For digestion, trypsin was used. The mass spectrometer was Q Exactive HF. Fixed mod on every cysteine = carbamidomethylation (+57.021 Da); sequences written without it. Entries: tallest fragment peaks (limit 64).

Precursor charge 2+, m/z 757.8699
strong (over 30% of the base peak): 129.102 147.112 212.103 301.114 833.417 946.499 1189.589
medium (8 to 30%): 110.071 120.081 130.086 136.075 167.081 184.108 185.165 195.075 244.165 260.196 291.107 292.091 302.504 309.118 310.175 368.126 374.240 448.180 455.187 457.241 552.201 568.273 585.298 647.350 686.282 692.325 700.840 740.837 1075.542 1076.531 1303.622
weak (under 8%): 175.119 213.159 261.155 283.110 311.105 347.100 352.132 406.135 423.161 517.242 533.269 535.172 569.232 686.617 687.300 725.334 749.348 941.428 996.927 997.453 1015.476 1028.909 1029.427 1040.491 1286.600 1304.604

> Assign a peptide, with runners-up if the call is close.
NPNNEIGECINLK [0.99]

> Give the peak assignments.
833.417 -> y7 | 212.103 -> b2 | 946.499 -> y8 | 129.102 -> y1-H2O | 1189.589 -> y10 | 147.112 -> y1 | 374.240 -> y3 | 195.075 -> b2-NH3 | 700.840 -> y12++ | 1075.542 -> y9 | 309.118 -> b3-NH3 | 1303.622 -> y11 | 552.201 -> b5-NH3 | 184.108 -> a2 | 260.196 -> y2 | 647.350 -> y5 | 455.187 -> internal PNNE | 568.273 -> internal PNNEI | 692.325 -> y12-NH3++ | 130.086 -> y1-NH3 | 569.232 -> b5 | 749.348 -> p-NH3++ | 423.161 -> b4-NH3 | 347.100 -> internal GEC | 1286.600 -> y11-NH3

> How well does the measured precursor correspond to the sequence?
m/z (calc) = 757.8670; error = +3.8 ppm.

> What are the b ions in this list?
b2 and b5.

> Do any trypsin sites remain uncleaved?
Missed cleavages: none.

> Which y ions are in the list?
y1, y2, y3, y5, y7, y8, y9, y10, y11 and y12.